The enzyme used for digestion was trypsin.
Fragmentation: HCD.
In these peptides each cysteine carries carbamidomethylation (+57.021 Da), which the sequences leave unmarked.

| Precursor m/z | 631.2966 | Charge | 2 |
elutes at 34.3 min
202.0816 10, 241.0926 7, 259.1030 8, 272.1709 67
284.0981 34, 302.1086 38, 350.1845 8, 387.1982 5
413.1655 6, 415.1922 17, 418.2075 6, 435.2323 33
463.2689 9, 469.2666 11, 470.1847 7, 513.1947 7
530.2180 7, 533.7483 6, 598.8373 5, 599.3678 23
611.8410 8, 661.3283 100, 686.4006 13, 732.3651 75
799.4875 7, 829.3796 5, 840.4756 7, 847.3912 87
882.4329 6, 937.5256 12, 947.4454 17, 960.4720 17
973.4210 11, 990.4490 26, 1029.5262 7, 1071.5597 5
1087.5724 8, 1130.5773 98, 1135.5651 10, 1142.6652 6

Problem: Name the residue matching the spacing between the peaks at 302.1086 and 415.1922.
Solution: The gap amounts to 113.0836; the matching residue is leucine or isoleucine (L/I) at residue mass 113.0841.

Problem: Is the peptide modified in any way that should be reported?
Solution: Yes. Modification list: carbamylation on the N-terminus.

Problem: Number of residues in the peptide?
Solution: 11 residues in total.

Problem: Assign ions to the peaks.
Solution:
435.23 y3 +PYR
661.33 y5 +PE
732.37 y6 +A
847.39 y7 +D
960.47 y8 +L
302.11 b3 +[Carbamyl]-GSN
415.19 b4 +L
530.22 b5 +D
418.21 y3-NH3
829.38 y7-H2O
284.10 b3-H2O
513.19 b5-NH3
387.20 a4
202.08 internal-SN
413.17 internal-DAPE

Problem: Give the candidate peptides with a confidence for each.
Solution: {"[Carbamyl]-GSNLDAPEPYR": "fairly confident"}

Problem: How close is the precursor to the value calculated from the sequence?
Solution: The expected m/z is 631.2940, making the error +4.1 ppm.

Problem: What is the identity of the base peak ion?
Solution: It is y5 at m/z 661.3283: the last 5 residues (PEPYR), charge 1+.

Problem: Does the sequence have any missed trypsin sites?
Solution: Zero missed sites.

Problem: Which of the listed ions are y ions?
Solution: y3, y5, y6, y7 and y8.